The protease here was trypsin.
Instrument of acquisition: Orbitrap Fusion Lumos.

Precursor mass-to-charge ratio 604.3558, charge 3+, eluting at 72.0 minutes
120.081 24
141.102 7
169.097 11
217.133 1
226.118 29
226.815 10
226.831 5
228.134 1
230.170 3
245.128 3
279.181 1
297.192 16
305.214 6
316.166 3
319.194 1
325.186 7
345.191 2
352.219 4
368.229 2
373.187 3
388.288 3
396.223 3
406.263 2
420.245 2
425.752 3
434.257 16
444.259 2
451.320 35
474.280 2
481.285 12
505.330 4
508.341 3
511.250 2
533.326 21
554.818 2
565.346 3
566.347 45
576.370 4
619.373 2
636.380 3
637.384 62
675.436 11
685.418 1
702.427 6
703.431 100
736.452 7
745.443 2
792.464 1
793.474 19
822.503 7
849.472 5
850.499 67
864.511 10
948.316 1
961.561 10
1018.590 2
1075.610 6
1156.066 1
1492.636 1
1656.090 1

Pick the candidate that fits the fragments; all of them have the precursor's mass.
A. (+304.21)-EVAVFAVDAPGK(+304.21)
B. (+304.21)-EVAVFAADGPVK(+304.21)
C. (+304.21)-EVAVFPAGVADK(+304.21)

C

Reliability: confident
Peak labels:
Imm-F	120.081
internal PA-CO	141.102
internal PA	169.097
internal FP-CO	217.133
internal PAG	226.118
internal AGV	228.134
internal FP	245.128
cleaved tag	305.214
internal FPA	316.166
y3++	319.194
internal PAGV	325.186
internal FPAG	373.187
internal PAGVA	396.223
a1+	406.263
b1+	434.257
y1+	451.320
y7++	481.285
a2+	505.330
internal PAGVAD	511.250
b2+	533.326
y8++	554.818
y2+	566.347
a3+	576.370
y3-H2O+	619.373
y3+	637.384
a4+	675.436
b4-H2O+	685.418
b4+	703.431
y4+	736.452
y5+	793.474
a5+	822.503
b5+	850.499
y6+	864.511
y7+	961.561
b7+	1018.590
b8+	1075.610